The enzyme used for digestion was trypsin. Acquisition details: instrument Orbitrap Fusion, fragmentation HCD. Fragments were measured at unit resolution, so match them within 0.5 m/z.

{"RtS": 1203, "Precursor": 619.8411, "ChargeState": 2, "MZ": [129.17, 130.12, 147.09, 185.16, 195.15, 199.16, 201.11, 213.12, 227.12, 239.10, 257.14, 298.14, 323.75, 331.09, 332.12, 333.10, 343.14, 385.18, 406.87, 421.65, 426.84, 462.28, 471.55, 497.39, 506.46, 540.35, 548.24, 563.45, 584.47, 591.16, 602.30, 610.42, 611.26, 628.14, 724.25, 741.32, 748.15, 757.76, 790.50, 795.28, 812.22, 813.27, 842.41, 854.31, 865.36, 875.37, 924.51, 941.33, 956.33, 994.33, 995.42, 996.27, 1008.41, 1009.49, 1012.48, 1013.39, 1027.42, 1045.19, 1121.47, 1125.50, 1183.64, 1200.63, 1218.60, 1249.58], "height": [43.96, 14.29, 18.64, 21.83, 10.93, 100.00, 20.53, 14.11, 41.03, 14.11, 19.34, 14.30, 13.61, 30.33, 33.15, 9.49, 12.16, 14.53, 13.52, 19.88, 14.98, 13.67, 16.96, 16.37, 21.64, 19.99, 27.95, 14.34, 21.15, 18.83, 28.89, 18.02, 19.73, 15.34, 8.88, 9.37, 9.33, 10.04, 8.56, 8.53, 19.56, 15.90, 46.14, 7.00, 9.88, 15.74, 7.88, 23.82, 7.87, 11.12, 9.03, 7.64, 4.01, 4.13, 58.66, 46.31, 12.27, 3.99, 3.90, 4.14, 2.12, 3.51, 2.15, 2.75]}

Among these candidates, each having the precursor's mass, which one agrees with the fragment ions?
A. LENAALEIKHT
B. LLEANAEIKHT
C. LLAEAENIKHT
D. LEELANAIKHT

Candidate C.

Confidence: near certain, 99%
Peaks accounted for: 199.16: a2+, 227.12: b2+, 239.10: y2-H2O+, 257.14: y2+, 298.14: b3+, 385.18: y3+, 406.87: y7++, 563.45: y10++, 724.25: b7-NH3+ or y6-NH3+, 741.32: y6+ or b7+, 795.28: y7-NH3+, 812.22: y7+, 854.31: b8+, 924.51: y8-NH3+, 941.33: y8+, 1012.48: y9+, 1013.39: y9+ isotope, 1125.50: y10+